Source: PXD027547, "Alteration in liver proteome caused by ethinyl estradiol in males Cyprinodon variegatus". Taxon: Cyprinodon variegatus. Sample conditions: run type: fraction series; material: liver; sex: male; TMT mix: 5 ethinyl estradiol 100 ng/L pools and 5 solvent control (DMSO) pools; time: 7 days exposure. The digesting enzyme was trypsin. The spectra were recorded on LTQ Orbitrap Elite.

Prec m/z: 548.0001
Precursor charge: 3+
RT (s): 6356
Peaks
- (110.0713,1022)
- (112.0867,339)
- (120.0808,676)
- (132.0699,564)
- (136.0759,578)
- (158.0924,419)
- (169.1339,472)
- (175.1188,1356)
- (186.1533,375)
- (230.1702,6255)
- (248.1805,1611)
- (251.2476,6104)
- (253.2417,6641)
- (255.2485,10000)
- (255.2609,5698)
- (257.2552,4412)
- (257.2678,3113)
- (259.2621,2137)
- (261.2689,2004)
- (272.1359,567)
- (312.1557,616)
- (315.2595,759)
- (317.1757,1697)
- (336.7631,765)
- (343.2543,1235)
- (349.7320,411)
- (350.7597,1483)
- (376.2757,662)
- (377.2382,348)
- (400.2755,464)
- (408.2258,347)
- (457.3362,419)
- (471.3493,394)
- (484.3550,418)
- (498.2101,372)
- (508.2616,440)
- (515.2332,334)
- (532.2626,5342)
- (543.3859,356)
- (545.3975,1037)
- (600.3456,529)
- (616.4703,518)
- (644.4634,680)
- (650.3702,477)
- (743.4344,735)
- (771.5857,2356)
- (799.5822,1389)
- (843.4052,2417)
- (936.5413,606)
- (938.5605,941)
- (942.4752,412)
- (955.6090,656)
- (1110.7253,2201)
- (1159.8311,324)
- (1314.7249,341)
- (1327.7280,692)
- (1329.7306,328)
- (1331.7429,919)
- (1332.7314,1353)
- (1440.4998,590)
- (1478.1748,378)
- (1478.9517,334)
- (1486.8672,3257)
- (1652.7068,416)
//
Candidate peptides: {"(+229.16)-IK(+229.16)VPVDWGNR": "99%"}
Modifications: a TMT 6/10/11-plex tag on the N-terminus and a TMT 6/10/11-plex tag on K2 | Elemental formula: C70[13C]8H126N18[15N]2O18 | Calculated mass: 1640.9768 Da | Explained intensity: 29% | Taxon: Cyprinodon variegatus | Precursor neutral mass: 1640.978 Da | Stretches of unproven order: P4-D6, W7-N9
Identified fragments: whole tag 230.1702, y4+ 532.2626, y7+ 843.4052, a3+ 771.5857, b6+ 1110.7253, b2++ 350.7597, b3+ 799.5822, y1+ 175.1188, b1+ 343.2543, a1+ 315.2595, internal PVD 312.1557, y2-NH3+ 272.1359, y9++ 650.3702, y1-NH3+ 158.0924, y8+ 942.4752, R-NH3 immonium 112.0867, y4-NH3+ 515.2332